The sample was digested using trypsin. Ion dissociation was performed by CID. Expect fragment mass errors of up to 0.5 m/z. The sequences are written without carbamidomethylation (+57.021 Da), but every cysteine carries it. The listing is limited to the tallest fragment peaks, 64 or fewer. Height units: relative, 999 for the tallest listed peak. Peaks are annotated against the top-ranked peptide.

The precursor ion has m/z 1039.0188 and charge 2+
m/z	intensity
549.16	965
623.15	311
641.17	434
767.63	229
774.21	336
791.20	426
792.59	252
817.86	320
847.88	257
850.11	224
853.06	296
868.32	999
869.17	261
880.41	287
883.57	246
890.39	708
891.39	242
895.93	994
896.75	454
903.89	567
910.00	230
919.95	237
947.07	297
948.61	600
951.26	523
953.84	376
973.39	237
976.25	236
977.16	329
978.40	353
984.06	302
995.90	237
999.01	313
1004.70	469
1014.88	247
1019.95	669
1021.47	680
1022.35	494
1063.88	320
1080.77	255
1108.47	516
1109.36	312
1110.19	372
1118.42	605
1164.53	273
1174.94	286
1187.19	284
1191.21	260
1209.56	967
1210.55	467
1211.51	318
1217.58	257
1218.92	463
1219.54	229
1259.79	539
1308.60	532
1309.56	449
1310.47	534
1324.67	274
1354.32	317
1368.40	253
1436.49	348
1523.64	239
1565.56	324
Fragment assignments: y5 (549.16), y7 +NK (791.20), y8 +V (890.39), y10 +AF (1108.47), y11 +T (1209.56), y12 +V (1308.60), y13 +Q (1436.49), y14 +E (1565.56), y16++ +AE (883.57), b6 (641.17), b8 +QV (868.32), b6-H2O (623.15), y15++ or b16-H2O++ (847.88), b8 isotope (869.17), y8 isotope (891.39), y10 isotope (1109.36), y11 isotope (1210.55), y12 isotope (1309.56)
Top candidate: [Gln->pyro-Glu]-QSLAEEQVTAFVNKPSMSK
Estimated confidence: 0.99
PTMs: cyclisation to pyroglutamate on the N-terminus; Error: +1.6 ppm; Bond coverage: 9 of 18; Neutral mass: 2076.023 Da; Stretches of unproven order: Q1-L3, A4-E5, A10-F11, N13-K14, P15-K19